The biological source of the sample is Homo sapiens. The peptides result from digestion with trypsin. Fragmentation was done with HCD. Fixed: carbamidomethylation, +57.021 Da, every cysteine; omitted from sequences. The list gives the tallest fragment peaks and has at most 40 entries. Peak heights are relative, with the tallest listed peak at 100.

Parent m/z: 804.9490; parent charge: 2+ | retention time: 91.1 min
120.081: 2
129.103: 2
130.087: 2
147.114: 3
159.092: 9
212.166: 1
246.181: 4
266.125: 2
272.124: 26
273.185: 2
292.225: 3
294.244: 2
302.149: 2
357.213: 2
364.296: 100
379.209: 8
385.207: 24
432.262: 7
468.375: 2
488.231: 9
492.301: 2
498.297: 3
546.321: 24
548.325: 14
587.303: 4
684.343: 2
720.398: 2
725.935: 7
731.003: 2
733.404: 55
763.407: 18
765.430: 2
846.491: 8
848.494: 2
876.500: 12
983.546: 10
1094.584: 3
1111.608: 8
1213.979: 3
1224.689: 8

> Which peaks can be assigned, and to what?
147.114: y1 +K; 246.181: y2 +V; 432.262: y3 +W; 733.404: y6 +PGF; 846.491: y7 +I; 983.546: y8 +H; 1111.608: y9 +Q; 1224.689: y10 +I; 725.935: y12++ +LI; 272.124: b2 +(+43.01)-DL; 385.207: b3 +I; 498.297: b4 +I; 763.407: b6 +QH; 876.500: b7 +I; 129.103: y1-H2O; 130.087: y1-NH3; 1094.584: y9-NH3; 357.213: a3; 266.125: internal QH; 302.149: internal PGF; 379.209: internal IQH; 488.231: internal PGFW; 587.303: internal PGFWV; 120.081: imm. F; 159.092: imm. W

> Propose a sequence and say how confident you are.
(+43.01)-DLIIQHIPGFWVK (very strong, 99%)

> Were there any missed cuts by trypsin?
No site was missed.